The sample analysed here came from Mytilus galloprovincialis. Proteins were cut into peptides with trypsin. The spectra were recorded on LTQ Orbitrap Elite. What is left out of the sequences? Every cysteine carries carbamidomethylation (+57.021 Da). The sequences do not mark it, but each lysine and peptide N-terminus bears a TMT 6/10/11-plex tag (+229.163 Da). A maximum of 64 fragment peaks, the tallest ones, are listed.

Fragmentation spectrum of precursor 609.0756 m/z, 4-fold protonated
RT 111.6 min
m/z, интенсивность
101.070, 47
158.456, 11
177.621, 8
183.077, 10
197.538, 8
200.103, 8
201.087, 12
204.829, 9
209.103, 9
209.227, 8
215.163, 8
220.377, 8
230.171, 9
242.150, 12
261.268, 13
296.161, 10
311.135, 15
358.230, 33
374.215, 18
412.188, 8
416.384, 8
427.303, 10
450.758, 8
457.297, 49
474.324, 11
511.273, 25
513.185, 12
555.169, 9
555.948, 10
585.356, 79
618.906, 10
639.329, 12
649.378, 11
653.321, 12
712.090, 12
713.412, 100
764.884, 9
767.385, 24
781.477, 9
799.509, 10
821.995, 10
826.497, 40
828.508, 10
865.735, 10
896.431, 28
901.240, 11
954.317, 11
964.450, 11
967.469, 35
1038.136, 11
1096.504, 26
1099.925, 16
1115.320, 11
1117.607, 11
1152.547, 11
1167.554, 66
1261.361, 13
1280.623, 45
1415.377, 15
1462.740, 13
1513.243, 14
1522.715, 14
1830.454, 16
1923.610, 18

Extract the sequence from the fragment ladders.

With a charge of 4+, the precursor at m/z 609.0756 amounts to 2432.273 Da as a neutral molecule.

In the y series, reading runs from the C-terminus and begins at water plus a proton (19.018):
y 374.215: +355.197 = a stretch that the mass alone does not identify
y 511.273: +137.058 = H
y 639.329: +128.056 = Q
y 767.385: +128.056 = Q
y 896.431: +129.046 = E
y 967.469: +71.038 = A
y 1096.504: +129.035 = E
y 1167.554: +71.050 = A
y 1280.623: +113.069 = L/I
Gap from the last y ion to MH+: 1152.66 = a stretch that the mass alone does not identify

b series, N-terminal end first, starting from the mass of a proton (1.007):
b1 358.230: +357.223 = Q with the terminal +229.16
b2 457.297: +99.067 = V
b3 585.356: +128.059 = Q
b4 713.412: +128.056 = Q
b5 826.497: +113.085 = L/I

From b 826.497, y 1280.623 and the neutral mass: 327.17 = a stretch that the mass alone does not identify

Putting the steps together: QVQQL[327.17]LAEAEQQH[355.197]. This is not a full sequence. L stands for leucine or isoleucine, which have the same mass.

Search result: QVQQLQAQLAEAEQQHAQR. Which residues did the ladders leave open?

- QAQ: calculated 327.154, observed 327.17
- AQR: calculated 355.197, observed 355.197
Total: 2432.272 Da calculated, 2432.273 Da from the precursor.

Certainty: 99%
Assigned peaks:
ion	m/z
immonium Q	101.070
internal AE-H2O	183.077
internal QA	200.103
internal AE	201.087
internal HA	209.103
cleaved tag	230.171
internal QL	242.150
b1	358.230
y3	374.215
b2	457.297
y4	511.273
b3	585.356
y5	639.329
b4	713.412
y6	767.385
b5	826.497
y7	896.431
y8	967.469
y9	1096.504
y10	1167.554
y11	1280.623